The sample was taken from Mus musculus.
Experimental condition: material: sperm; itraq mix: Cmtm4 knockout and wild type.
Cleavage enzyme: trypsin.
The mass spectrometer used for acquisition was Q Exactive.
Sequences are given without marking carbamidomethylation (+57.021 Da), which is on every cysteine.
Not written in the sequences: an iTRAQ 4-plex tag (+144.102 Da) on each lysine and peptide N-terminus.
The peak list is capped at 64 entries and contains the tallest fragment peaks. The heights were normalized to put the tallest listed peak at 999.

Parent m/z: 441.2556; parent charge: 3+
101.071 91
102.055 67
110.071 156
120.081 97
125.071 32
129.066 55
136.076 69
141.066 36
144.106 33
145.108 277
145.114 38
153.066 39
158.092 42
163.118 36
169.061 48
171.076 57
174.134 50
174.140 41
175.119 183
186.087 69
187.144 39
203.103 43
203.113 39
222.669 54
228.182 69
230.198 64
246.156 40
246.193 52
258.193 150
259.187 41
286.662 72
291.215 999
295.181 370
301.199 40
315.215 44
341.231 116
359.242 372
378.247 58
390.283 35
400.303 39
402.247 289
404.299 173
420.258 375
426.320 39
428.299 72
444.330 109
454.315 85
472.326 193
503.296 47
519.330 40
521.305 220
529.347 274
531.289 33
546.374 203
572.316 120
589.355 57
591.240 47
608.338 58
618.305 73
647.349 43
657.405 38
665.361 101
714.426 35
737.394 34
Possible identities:
1) ITIGQGSTEK (0.99)
Modified residues: only the fixed ones; Error: -3.2 ppm; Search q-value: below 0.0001; Source protein: Monofunctional C1-tetrahydrofolate synthase, mitochondrial (Mthfd1l, Q3V3R1); Position in protein: 586-595; Precursor neutral mass: 1320.745 Da
Peak annotations:
mz,ion
101.071,Q immonium
102.055,E immonium
145.108,intact tag
158.092,internal-GQ-28
186.087,internal-GQ
230.198,a1
258.193,b1
291.215,y1
341.231,b2-18
359.242,b2
402.247,y2-18
420.258,y2
444.330,a3
454.315,b3-18
472.326,b3
503.296,y3-18
521.305,y3
529.347,b4
608.338,y4
647.349,y5-18
657.405,b5
665.361,y5
714.426,b6